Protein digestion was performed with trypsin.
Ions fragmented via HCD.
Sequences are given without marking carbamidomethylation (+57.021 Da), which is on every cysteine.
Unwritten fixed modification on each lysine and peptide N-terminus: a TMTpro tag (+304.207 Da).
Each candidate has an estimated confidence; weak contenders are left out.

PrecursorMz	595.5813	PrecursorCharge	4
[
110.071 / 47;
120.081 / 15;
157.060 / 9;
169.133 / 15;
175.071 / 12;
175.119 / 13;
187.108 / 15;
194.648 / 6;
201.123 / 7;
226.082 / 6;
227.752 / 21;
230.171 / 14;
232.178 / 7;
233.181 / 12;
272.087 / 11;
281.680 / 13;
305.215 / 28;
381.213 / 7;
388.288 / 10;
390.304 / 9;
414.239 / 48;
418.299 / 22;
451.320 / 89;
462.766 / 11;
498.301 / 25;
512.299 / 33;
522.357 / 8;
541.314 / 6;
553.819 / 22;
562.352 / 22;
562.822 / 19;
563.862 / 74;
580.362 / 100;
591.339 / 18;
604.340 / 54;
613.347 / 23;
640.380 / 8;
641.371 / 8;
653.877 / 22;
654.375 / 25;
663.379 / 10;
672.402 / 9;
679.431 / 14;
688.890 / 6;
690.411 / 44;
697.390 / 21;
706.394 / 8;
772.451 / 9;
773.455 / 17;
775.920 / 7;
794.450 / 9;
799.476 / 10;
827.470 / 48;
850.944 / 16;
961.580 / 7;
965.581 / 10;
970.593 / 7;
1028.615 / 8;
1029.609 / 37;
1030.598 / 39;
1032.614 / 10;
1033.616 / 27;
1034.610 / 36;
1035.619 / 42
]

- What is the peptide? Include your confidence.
  QGTVHPVTTVSSSDVEK (confidence 99%)

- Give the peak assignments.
  580.362: y2
451.320: y1
604.340: b9-H2O²⁺
827.470: b5
414.239: b5²⁺
110.071: imm H
690.411: b4
512.299: b7²⁺
305.215: cleaved tag
654.375: b10-H2O²⁺ isotope
613.347: b9²⁺
553.819: b8-H2O²⁺
653.877: b10-H2O²⁺
562.352: y2-H2O
697.390: b11-H2O²⁺
562.822: b8²⁺
591.339: b3
850.944: b14²⁺
187.108: int(VS)
679.431: y3
281.680: y2-H2O²⁺
175.071: int(SS)
462.766: b6²⁺
799.476: a5
672.402: b4-H2O
157.060: int(SS-H2O)
706.394: b11²⁺
201.123: int(TV)

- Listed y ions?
  y1, y2 and y3.

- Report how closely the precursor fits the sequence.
  The expected m/z is 595.5807, making the error +0.9 ppm.